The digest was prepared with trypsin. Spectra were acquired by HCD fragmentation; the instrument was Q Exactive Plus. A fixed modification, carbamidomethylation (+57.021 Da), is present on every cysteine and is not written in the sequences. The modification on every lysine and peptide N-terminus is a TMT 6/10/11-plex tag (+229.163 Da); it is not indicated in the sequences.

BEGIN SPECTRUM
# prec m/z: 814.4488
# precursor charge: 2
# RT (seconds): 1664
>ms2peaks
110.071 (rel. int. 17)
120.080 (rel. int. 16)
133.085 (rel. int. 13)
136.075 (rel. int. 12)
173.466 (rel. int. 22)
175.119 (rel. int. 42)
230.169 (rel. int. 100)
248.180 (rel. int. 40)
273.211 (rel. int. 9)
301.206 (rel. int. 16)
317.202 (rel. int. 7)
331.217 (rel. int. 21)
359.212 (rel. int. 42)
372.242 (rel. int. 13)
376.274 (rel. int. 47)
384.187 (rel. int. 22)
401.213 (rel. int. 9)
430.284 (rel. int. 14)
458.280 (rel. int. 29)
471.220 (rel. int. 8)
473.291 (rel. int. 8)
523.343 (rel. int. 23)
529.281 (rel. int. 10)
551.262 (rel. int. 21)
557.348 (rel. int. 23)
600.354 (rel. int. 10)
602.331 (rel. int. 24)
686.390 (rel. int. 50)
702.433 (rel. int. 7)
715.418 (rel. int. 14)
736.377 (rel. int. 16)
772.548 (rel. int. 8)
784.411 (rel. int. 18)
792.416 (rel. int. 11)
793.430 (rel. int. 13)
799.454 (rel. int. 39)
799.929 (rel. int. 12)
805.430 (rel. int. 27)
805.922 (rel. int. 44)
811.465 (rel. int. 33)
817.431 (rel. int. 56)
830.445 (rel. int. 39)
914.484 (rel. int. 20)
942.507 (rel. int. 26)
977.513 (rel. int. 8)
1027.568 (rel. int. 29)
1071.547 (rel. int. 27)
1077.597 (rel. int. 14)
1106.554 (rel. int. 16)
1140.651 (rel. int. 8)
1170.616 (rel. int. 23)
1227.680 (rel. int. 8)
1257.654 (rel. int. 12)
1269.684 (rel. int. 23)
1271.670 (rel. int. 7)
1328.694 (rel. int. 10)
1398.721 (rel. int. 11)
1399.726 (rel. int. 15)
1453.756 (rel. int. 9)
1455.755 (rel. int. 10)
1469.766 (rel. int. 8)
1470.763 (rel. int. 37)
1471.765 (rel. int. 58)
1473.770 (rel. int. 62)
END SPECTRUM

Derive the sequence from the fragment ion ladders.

In neutral form, the 2+ precursor at m/z 814.4488 has a mass of 1626.883 Da.

The y-ion series, read from the C-terminus, with a start of 19.018 (water plus a proton):
y1 175.119: +156.101 = R
y3 401.213: +226.094 = tentatively E + P, order unknown
y? 811.465: +410.252 = residues left unassigned
y? 942.507: +131.042 = M
y? 1071.547: +129.040 = E
y? 1170.616: +99.069 = V
y? 1269.684: +99.068 = V
Intact peptide (MH+) less the final y ion: 358.21 = E with the terminal +229.16

b series read N-terminus first; origin at a proton (1.007):
b1 359.212: +358.205 = E with the terminal +229.16
b2 458.280: +99.068 = V
b3 557.348: +99.068 = V
b4 686.390: +129.042 = E
b5 817.431: +131.041 = M
b6 914.484: +97.053 = P
b7 1027.568: +113.084 = L/I
b8 1140.651: +113.083 = L/I
b9 1227.680: +87.029 = S
What is left from the last b ion to MH+ less water: 382.20 = residues left unassigned

Sequence with mass gaps: EVVEMPLLS{226.094}R. L stands for leucine or isoleucine, which have the same mass.

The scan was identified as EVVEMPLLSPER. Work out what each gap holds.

PE weighs 226.095, for the gap of 226.094.
Its calculated mass is 1626.885 Da, and the precursor gives 1626.883.

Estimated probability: 0.99
Annotation: 175.119: y1, 230.169: cleaved tag, 331.217: a1, 359.212: b1, 384.187: y3-NH3, 401.213: y3, 430.284: a2, 458.280: b2, 471.220: y4-NH3, 557.348: b3, 686.390: b4, 811.465: y7, 817.431: b5, 914.484: b6, 942.507: y8, 1027.568: b7, 1071.547: y9, 1140.651: b8, 1170.616: y10, 1227.680: b9, 1269.684: y11